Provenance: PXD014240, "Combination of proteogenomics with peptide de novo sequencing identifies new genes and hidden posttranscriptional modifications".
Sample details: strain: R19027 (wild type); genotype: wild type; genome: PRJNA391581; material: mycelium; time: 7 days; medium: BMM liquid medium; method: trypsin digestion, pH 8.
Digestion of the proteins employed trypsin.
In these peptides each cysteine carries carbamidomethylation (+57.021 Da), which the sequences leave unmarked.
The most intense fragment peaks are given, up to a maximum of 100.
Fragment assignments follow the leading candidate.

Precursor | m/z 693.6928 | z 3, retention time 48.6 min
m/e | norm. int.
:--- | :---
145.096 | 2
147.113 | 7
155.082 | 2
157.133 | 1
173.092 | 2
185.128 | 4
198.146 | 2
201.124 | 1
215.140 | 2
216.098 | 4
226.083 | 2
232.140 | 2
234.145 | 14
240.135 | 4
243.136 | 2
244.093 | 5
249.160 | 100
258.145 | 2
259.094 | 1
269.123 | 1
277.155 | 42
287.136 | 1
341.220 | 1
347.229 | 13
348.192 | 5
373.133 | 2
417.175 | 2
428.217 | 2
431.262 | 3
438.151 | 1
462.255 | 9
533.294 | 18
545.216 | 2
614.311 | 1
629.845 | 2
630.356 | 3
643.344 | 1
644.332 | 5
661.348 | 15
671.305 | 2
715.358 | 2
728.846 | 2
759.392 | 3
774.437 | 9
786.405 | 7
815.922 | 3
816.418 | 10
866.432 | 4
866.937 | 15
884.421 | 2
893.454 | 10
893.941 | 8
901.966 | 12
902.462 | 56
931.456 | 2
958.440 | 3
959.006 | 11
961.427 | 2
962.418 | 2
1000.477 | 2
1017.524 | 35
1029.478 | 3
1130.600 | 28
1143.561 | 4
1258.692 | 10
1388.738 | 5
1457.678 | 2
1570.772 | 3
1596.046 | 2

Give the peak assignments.
internal AT-CO (145.096), y1 (147.113), internal AT-H2O (155.082), internal LA-CO (157.133), internal AT (173.092), internal LA (185.128), internal LS (201.124), internal EL-CO (215.140), internal TN (216.098), internal NE-H2O (226.083), y2 (234.145), internal EL (243.136), internal NE (244.093), a2 (249.160), y5-H2O(2+) (258.145), internal EE (259.094), internal ATN-H2O (269.123), b2 (277.155), internal ATN (287.136), y3 (347.229), b3 (348.192), internal NEE (373.133), internal LQAD (428.217), y4 (462.255), y5 (533.294), y11(2+) (629.845), y6-H2O (643.344), y6-NH3 (644.332), y6 (661.348), y7 (774.437), y14(2+) (815.922), y15(2+) (866.432), b15(2+) (866.937), y16-NH3(2+) (893.454), y16(2+) (901.966), b8-H2O (931.456), y9-NH3 (1000.477), y9 (1017.524), y10 (1130.600), y11 (1258.692)

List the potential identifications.
YLATNEEKINELQADLSK
Assignment confidence: confident, 99%
Also possible: none in contention

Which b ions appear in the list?
b2, b3 and b15.

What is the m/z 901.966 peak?
m/z 901.966, ion y16(2+), the last 16 residues (ATNEEKINELQADLSK), charge 2+.

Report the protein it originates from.
UBA domain-containing protein (SMACR_07551, A0A8S8ZZB0), residues 457 to 474.